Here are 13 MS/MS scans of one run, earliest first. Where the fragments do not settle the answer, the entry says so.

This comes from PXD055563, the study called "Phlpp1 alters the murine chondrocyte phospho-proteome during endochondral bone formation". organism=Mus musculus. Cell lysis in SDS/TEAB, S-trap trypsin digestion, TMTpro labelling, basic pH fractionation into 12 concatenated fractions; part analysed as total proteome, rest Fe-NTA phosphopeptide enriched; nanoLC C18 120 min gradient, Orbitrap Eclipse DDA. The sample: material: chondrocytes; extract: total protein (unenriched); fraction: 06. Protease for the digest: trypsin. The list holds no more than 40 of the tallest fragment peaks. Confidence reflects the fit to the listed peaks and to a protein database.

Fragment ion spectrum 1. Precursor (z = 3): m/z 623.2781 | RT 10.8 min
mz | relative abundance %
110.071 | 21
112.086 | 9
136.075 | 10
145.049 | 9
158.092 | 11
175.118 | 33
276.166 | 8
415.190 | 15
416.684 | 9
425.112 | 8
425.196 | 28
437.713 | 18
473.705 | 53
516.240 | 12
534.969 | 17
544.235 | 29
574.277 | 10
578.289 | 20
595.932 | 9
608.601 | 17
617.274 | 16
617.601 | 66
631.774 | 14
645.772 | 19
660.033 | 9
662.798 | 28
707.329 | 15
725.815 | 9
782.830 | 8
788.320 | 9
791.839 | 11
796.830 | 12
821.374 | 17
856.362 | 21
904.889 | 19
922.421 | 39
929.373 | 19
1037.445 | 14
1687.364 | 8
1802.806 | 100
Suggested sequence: REEEMRDTNESTNTR (near certain)
Modifications: none | Theoretical neutral mass: 1866.8126 Da | Bond coverage: 11 of 14 | Measured neutral mass: 1866.812 Da | Order not shown by the fragments: M5-R6, S11-N13
Assignments: 112.086 immonium R-17 | 158.092 y_1-17 | 175.118 y_1 | 276.166 y_2 | 415.190 b_3 | 473.705 b_7(2+) | 516.240 a_4 | 544.235 b_4 | 578.289 y_5 | 617.274 p-18(3+) | 617.601 p-17(3+) | 645.772 b_10(2+) | 662.798 y_11(2+) | 707.329 y_6 | 782.830 y_13-18(2+) | 788.320 b_13-17(2+) | 791.839 y_13(2+) | 796.830 b_13(2+) | 821.374 y_7 | 856.362 y_14(2+) | 922.421 y_8 | 929.373 b_7-17 | 1037.445 y_9

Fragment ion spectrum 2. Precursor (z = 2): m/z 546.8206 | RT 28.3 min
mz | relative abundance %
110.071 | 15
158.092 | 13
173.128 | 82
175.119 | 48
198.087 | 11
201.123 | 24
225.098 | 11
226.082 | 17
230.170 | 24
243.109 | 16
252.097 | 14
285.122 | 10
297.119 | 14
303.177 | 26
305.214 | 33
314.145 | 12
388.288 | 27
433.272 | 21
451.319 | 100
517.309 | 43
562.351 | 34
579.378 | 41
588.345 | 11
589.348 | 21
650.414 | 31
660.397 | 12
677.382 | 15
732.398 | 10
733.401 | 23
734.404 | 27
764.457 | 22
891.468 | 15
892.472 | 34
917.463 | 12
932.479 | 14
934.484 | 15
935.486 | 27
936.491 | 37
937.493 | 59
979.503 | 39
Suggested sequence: SLQNAQK[+304.2071] (near certain)
Modifications: a TMTpro tag on K7 | Theoretical neutral mass: 1091.6260 Da | Bond coverage: 5 of 6 | Measured neutral mass: 1091.627 Da | Order not shown by the fragments: S1-L2
Assignments: 173.128 a_2 | 201.123 b_2 | 305.214 whole tag | 314.145 int. QNA | 451.319 y_1 | 562.351 y_2-17 | 579.378 y_2 | 650.414 y_3 | 764.457 y_4

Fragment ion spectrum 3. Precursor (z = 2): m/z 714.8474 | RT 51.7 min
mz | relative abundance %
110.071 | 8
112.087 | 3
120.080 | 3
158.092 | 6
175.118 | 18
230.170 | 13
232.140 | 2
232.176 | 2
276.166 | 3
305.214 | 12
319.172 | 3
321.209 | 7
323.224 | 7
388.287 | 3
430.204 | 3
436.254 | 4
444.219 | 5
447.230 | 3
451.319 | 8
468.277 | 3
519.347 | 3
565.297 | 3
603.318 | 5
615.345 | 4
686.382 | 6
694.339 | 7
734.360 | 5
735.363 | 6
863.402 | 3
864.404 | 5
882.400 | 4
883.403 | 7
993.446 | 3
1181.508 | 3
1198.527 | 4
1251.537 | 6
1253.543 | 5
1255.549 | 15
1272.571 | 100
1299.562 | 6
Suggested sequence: [+304.2071]-MEEMGVQSGR picked at isotope +1 (very likely)
Modifications: a TMTpro tag on the N-terminus | Theoretical neutral mass: 1426.6869 Da | Bond coverage: 9 of 9 | Measured neutral mass: 1427.680 Da (M+1 peak) | Order not shown by the fragments: none
Assignments: 112.087 immonium R-17 | 158.092 y_1-17 | 175.118 y_1 | 232.140 y_2 | 305.214 whole tag | 319.172 y_3 | 430.204 y_4-17 | 436.254 b_1 | 447.230 y_4 | 565.297 b_2 | 603.318 y_6 | 694.339 b_3 | 734.360 y_7 | 735.363 y_7 iso1 | 863.402 y_8 | 864.404 y_8 iso1 | 882.400 b_5 | 883.403 b_5 iso1

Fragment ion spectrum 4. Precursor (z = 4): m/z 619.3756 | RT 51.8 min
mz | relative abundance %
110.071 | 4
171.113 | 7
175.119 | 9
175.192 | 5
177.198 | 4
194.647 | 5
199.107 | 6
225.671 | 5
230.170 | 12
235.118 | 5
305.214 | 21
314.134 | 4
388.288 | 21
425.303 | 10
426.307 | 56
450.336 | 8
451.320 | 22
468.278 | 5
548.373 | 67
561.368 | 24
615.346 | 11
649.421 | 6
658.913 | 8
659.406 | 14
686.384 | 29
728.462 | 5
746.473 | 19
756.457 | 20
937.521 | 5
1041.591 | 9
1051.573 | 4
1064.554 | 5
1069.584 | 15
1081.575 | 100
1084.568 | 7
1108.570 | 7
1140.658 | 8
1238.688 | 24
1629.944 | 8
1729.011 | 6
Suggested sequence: K[+304.2071]QPPK[+304.2071]EPSEVPTPK[+304.2071] (toss-up) / [+304.2071]-KQPPK[+304.2071]EPSEVPTPK[+304.2071] (toss-up)
The peaks do not settle the modification site.
Measured neutral mass: 2473.473 Da
Assignments for the leading candidate: 305.214 whole tag | 314.134 int. EPS | 451.320 y_1 | 548.373 y_2 | 561.368 b_2 | 649.421 y_3 | 658.913 b_6(2+) | 659.406 int. PK[+304.2071]E | 728.462 y_4-18 | 746.473 y_4 | 756.457 int. PPK[+304.2071]E | 1140.658 y_8-18 | 1629.944 b_9 | 1729.011 b_10

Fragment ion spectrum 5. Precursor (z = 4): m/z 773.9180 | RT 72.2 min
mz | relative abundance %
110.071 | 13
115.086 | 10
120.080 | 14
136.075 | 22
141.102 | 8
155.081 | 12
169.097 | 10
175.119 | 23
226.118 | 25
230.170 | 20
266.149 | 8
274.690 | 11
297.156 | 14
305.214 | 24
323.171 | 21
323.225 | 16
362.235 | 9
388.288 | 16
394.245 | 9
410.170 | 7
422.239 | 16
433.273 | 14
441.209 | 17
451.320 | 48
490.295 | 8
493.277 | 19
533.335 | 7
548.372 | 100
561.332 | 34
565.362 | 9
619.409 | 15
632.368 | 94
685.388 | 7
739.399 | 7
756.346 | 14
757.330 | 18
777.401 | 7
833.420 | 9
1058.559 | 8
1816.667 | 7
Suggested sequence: [+304.2071]-QGAAPQAEN[+0.9840]GPAPGPAVAPSVATEAPK[+304.2071] (likely) / [+304.2071]-QGAAPQ[+0.9840]AENGPAPGPAVAPSVATEAPK[+304.2071] (long shot)
Measured neutral mass: 3091.643 Da
Assignments for the leading candidate: 141.102 int. AP-28 | 155.081 int. GP | 169.097 int. AP | 226.118 int. PQ | 266.149 int. PAP | 274.690 y_2(2+) | 297.156 int. APQ | 305.214 whole tag | 323.171 int. GPAP | 422.239 int. PGPAV | 433.273 b_1 | 451.320 y_1 | 490.295 b_2 | 493.277 int. PGPAVA | 533.335 a_3 | 548.372 y_2 | 561.332 b_3 | 619.409 y_3 | 632.368 b_4

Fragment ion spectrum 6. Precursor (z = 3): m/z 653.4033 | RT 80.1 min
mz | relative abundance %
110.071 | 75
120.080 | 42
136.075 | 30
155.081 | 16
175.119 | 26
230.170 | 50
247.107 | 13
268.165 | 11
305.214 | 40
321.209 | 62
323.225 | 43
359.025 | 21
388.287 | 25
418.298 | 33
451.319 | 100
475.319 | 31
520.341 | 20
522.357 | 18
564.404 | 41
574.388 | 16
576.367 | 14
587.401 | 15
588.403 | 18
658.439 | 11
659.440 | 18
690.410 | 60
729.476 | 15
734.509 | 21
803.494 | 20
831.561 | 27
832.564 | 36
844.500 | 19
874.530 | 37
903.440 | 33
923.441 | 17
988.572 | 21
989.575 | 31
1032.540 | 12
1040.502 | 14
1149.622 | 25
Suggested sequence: [+304.2071]-LSANLANHPGILK[+304.2071] picked at isotope +2 (near certain)
Modifications: a TMTpro tag on the N-terminus and a TMTpro tag on K13 | Theoretical neutral mass: 1955.1813 Da | Bond coverage: 10 of 12 | Measured neutral mass: 1957.188 Da (M+2 peak) | Order not shown by the fragments: S2-A3, G10-I11
Assignments: 110.071 immonium H | 268.165 int. PGI | 305.214 whole tag | 418.298 b_1 | 451.319 y_1 | 564.404 y_2 | 576.367 b_3 | 690.410 b_4 | 734.509 y_4 | 803.494 b_5 | 831.561 y_5 | 832.564 y_5 iso1 | 874.530 b_6 | 988.572 b_7 | 989.575 b_7 iso1

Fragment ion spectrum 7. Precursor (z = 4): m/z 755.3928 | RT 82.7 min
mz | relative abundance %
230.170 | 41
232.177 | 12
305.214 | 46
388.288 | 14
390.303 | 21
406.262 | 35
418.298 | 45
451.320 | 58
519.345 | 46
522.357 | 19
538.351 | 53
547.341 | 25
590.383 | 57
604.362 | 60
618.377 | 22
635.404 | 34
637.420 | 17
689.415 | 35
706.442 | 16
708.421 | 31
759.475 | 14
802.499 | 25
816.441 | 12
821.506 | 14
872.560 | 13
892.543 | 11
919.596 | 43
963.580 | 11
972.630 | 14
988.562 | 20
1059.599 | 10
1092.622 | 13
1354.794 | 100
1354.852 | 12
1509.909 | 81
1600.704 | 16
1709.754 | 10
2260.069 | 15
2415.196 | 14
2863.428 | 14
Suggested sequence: [+304.2071]-IADPDAVK[+304.2071]PDDWDEDAPSK[+304.2071] and a sodium ion in place of a proton (+21.982 Da), position not fixed by the fragments (toss-up)
Measured neutral mass: 3017.542 Da
Assignments: 305.214 whole tag | 390.303 a_1 | 418.298 b_1 | 451.320 y_1 | 538.351 y_2 | 604.362 b_3 | 618.377 y_3-17 | 635.404 y_3 | 689.415 y_4-17 | 706.442 y_4 | 816.441 b_5 | 1600.704 y_11 | 2415.196 y_16

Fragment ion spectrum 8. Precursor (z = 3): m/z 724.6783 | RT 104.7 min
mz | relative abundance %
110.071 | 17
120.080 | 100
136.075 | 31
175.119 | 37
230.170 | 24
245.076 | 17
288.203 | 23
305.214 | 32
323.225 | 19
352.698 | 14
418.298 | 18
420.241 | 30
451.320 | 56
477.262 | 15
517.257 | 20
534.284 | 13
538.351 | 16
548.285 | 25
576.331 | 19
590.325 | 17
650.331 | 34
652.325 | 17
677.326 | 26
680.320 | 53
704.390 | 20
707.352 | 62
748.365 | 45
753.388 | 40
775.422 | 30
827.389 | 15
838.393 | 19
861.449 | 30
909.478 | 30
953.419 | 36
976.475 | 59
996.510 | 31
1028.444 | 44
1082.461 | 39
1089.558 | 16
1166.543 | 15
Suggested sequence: [+304.2071]-DTEGMDEIDLAEMELR picked at isotope +1 (near certain)
Modifications: a TMTpro tag on the N-terminus | Theoretical neutral mass: 2170.0094 Da | Bond coverage: 13 of 15 | Measured neutral mass: 2171.013 Da (M+1 peak) | Order not shown by the fragments: T2-E3, M13-E14
Assignments: 175.119 y_1 | 288.203 y_2 | 305.214 whole tag | 420.241 b_1 | 548.285 y_4 | 650.331 b_3 | 677.326 y_5 | 707.352 b_4 | 748.365 y_6 | 838.393 b_5 | 861.449 y_7 | 953.419 b_6 | 976.475 y_8 | 1082.461 b_7 | 1089.558 y_9

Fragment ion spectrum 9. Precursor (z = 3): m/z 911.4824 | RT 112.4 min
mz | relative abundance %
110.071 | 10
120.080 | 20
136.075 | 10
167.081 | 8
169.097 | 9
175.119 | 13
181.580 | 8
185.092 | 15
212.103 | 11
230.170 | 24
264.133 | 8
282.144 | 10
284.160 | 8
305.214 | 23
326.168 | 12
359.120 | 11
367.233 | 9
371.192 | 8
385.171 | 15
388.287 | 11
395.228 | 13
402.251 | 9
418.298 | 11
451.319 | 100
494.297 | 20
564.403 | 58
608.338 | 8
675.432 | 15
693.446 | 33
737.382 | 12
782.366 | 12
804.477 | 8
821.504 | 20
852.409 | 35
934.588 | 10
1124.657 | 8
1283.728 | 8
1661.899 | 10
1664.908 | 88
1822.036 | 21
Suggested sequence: TSINPSEAPPSIVNEDFLQELK[+304.2071] (toss-up)
Measured neutral mass: 2731.425 Da
Assignments: 120.080 immonium F | 264.133 int. PPS-18 | 282.144 int. PPS | 284.160 b_3-18 | 305.214 whole tag | 359.120 int. NED | 371.192 int. LQE | 385.171 int. PSEA | 395.228 int. PPSI | 402.251 y_4-18(2+) | 451.319 y_1 | 494.297 int. PPSIV | 564.403 y_2 | 608.338 int. PPSIVN | 675.432 y_3-18 | 693.446 y_3 | 782.366 b_8-18 | 804.477 y_4-17 | 821.504 y_4 | 934.588 y_5

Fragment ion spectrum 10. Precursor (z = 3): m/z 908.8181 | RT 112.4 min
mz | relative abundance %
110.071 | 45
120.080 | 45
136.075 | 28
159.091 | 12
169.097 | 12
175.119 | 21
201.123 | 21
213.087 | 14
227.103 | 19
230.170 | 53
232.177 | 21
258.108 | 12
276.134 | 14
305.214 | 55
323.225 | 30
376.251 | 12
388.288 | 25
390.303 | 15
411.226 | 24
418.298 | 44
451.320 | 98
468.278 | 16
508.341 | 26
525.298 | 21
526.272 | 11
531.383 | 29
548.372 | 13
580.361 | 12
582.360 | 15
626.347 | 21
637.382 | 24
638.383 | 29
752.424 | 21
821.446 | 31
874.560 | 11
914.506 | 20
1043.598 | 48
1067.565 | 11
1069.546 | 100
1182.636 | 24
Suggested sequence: [+304.2071]-YGINTTDIFQTVDLW[+15.9949]EGK[+304.2071] (likely)
Measured neutral mass: 2723.432 Da
Assignments: 120.080 immonium F | 136.075 immonium Y | 159.091 immonium W | 201.123 int. TV | 276.134 int. FQ | 305.214 whole tag | 411.226 y_4-18(2+) | 451.320 y_1 | 468.278 b_1 | 508.341 y_2 | 525.298 b_2 | 637.382 y_3 | 638.383 b_3 | 752.424 b_4 | 821.446 y_4-18 | 1067.565 y_6 | 1069.546 b_7 | 1182.636 b_8

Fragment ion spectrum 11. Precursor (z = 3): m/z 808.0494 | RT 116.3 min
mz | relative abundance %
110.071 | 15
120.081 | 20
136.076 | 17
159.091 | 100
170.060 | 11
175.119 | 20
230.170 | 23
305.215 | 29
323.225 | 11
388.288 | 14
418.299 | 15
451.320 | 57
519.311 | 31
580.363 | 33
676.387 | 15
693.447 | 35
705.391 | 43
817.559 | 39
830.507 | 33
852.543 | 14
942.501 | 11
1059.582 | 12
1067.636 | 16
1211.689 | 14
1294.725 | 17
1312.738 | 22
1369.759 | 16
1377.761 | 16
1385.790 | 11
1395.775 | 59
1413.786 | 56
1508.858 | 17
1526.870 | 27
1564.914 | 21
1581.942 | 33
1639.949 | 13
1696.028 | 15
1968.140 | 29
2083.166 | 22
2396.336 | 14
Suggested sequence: DDWESGLNAMEC[+57.0215]ALHLEK[+304.2071] (toss-up)
Measured neutral mass: 2421.126 Da
Assignments: 110.071 immonium H | 159.091 immonium W | 305.215 whole tag | 451.320 y_1 | 580.363 y_2 | 693.447 y_3 | 830.507 y_4

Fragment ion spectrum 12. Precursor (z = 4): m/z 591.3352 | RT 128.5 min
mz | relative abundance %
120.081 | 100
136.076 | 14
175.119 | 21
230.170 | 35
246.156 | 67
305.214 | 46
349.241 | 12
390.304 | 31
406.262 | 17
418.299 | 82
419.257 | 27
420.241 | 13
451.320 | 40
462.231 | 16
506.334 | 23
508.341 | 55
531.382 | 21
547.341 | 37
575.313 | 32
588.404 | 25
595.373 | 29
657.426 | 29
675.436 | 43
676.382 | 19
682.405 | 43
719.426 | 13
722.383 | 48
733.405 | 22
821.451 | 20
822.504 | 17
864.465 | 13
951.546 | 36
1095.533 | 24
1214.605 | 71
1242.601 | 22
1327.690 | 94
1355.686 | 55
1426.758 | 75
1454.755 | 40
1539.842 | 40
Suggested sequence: no peptide assigned
Measured neutral mass: 2361.312 Da

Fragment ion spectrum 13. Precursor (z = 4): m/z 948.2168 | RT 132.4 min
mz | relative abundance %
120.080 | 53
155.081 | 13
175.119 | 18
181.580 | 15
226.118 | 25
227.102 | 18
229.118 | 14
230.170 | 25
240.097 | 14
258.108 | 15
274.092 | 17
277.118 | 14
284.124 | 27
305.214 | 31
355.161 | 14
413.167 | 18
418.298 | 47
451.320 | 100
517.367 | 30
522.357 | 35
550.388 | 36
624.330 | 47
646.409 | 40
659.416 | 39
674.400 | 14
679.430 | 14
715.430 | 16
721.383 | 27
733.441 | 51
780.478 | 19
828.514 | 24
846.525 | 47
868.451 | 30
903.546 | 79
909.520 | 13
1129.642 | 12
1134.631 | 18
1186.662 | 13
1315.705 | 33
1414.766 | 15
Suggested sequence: [+304.2071]-GFDPFMNLVIDEC[+57.0215]VEMATSGQQNNIGMVVIR picked at isotope +1 (toss-up)
Measured neutral mass: 3788.838 Da (M+1 peak)
Assignments: 120.080 immonium F | 175.119 y_1 | 305.214 whole tag | 624.330 b_3 | 674.400 y_6 | 721.383 b_4 | 868.451 b_5